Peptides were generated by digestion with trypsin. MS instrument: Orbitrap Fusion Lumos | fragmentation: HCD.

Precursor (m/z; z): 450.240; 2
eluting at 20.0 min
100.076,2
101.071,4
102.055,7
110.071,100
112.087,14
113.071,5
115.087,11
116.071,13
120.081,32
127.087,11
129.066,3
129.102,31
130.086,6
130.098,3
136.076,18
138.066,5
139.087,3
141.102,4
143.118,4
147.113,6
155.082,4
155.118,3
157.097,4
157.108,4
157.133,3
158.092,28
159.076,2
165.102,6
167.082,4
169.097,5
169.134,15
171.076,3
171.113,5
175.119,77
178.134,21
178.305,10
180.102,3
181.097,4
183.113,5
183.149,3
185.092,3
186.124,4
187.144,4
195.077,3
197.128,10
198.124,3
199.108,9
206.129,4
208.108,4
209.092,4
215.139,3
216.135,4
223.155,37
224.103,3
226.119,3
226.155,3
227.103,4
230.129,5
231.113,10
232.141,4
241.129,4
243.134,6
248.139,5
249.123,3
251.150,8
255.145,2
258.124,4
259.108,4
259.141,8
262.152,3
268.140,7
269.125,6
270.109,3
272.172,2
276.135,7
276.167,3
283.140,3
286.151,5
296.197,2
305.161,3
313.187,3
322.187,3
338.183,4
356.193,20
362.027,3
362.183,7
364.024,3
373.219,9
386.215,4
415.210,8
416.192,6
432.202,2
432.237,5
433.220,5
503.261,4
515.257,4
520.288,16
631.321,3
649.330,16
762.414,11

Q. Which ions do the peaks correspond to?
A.
| m/z | ion |
|---|---|
| 102.055 | immonium E |
| 110.071 | immonium H |
| 112.087 | immonium R-NH3 |
| 120.081 | immonium F |
| 157.108 | y1-H2O |
| 158.092 | y1-NH3 |
| 171.113 | internal PT-CO |
| 175.119 | y1 |
| 181.097 | internal PT-H2O |
| 199.108 | internal PT |
| 215.139 | internal IE-CO |
| 223.155 | a2 |
| 243.134 | internal IE |
| 251.150 | b2 |
| 259.141 | y2-NH3 |
| 276.167 | y2 |
| 356.193 | y3-NH3 |
| 362.183 | b3-H2O |
| 373.219 | y3 |
| 503.261 | y4-NH3 |
| 520.288 | y4 |
| 631.321 | y5-H2O |
| 649.330 | y5 |
| 762.414 | y6 |

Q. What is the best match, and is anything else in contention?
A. HIEFPTR (confidence 99%)

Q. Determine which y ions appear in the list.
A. y1, y2, y3, y4, y5 and y6.

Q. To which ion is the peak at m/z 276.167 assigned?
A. m/z 276.167 is assigned as y2, that is, the last 2 residues (TR), charge 1+.